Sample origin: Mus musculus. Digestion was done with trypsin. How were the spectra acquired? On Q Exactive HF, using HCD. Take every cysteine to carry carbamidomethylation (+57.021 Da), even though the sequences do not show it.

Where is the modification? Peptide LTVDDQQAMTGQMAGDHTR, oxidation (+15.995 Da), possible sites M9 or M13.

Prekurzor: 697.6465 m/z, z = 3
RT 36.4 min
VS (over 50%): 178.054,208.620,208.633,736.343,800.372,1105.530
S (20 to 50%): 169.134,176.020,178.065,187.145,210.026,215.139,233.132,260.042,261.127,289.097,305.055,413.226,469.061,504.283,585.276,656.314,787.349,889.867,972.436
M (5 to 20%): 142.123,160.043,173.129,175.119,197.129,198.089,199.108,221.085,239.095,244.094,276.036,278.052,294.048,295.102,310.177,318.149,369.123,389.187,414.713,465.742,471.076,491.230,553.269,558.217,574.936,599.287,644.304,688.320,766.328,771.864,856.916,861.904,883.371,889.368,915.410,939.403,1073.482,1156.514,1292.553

The site is M9, that is, LTVDDQQAM(ox)TGQMAGDHTR. Agreement with y7 at 787.349, y9 at 972.436 and y10 at 1073.482 is found for M9 but not for M13.

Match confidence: very high
Peak assignments: 175.119 is y1, 187.145 is a2, 197.129 is b2-H2O, 215.139 is b2, 244.094 is internal AGD, 413.226 is y3, 585.276 is y5, 656.314 is y6, 787.349 is y7, 800.372 is b7, 889.368 is y16++, 915.410 is y8, 972.436 is y9, 1073.482 is y10, 1156.514 is y11-CH4SO